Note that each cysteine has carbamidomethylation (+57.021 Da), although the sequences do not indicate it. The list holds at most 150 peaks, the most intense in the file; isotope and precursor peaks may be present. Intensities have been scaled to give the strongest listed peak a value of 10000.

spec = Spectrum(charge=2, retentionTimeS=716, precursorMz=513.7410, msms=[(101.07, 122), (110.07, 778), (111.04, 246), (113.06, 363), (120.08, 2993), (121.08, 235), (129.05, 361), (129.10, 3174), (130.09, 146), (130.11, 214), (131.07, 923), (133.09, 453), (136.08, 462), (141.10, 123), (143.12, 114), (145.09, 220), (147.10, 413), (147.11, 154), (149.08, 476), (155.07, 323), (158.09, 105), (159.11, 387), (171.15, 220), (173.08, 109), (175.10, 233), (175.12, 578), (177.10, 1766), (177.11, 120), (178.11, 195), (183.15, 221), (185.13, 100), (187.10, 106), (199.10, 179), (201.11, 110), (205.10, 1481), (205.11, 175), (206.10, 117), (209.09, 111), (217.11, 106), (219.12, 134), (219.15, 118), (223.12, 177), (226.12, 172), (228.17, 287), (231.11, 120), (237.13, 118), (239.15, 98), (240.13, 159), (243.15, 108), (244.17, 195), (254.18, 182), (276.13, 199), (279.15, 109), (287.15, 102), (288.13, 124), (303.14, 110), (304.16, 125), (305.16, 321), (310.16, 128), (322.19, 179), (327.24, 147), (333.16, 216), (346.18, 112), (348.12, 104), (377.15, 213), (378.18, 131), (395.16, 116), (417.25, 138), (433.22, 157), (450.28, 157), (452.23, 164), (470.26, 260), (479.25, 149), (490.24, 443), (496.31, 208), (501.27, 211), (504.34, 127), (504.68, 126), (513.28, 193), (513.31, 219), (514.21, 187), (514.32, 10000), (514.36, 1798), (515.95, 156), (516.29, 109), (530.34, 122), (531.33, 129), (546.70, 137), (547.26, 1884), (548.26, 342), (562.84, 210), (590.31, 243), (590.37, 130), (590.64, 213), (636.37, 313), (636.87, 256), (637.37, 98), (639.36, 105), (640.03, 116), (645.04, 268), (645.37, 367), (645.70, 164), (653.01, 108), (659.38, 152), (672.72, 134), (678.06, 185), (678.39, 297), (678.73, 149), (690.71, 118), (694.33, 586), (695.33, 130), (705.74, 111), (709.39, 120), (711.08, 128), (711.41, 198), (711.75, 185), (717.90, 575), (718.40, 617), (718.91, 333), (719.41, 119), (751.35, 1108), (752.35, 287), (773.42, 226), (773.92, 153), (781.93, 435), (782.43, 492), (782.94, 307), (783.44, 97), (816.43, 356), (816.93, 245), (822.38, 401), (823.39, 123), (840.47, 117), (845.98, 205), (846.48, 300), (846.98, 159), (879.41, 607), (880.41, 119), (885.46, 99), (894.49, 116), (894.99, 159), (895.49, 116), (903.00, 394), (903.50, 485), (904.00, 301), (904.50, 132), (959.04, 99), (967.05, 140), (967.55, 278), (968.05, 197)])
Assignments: y1 at 175.12, y4 at 346.18, y5 at 433.22, y6 at 490.24, y7 at 547.26, y8 at 694.33, y9 at 751.35, y10 at 822.38, y11 at 879.41, b2 at 205.10, b3 at 276.13, b4 at 333.16, y1-NH3 at 158.09, a2 at 177.10, a4 at 305.16, imm F at 120.08, imm F isotope at 121.08, a2 isotope at 178.11, b2 isotope at 206.10, y7 isotope at 548.26, y8 isotope at 695.33, y9 isotope at 752.35, y10 isotope at 823.39, y11 isotope at 880.41
Possible peptides:
1) FGAGFGGSGGGR: secure, 99%
Elemental formula: C44H63N15O14; Bond coverage: 9 of 11; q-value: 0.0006; Protein match: DnaJ-like-2, isoform A (Droj2, Q9VFV9); Species: Drosophila melanogaster; Observed mass: 1025.467 Da

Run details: Source species: Drosophila melanogaster. Sample details: material: ovary; genotype: transgenic Zucchini-TurboID; treatment: bait: Zucchini-TurboID; extract: streptavidin-enriched biotinylated peptides. enzyme=trypsin. Spectra from Orbitrap Eclipse, fragmentation method HCD.